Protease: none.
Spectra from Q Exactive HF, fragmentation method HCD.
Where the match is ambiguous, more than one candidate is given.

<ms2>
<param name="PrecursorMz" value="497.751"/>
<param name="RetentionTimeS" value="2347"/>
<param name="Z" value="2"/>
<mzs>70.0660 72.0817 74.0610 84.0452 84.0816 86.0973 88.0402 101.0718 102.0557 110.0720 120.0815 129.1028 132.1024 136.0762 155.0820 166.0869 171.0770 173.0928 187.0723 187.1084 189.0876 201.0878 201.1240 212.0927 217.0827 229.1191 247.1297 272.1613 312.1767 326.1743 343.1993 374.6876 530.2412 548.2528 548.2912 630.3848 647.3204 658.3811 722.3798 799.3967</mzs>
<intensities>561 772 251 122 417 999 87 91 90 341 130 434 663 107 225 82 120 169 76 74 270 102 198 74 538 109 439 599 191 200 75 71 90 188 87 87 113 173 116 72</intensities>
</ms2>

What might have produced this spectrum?
KM(+15.99)ANSVTDL
Match probability: 0.99

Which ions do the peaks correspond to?
72.0817 is immonium V | 74.0610 is immonium T | 84.0816 is immonium K-17 | 86.0973 is immonium L/I | 88.0402 is immonium D | 132.1024 is y1 | 229.1191 is y2-18 | 247.1297 is y2 | 374.6876 is b7^2+ | 530.2412 is b5-18 | 548.2528 is b5 | 647.3204 is b6 | 799.3967 is b8-64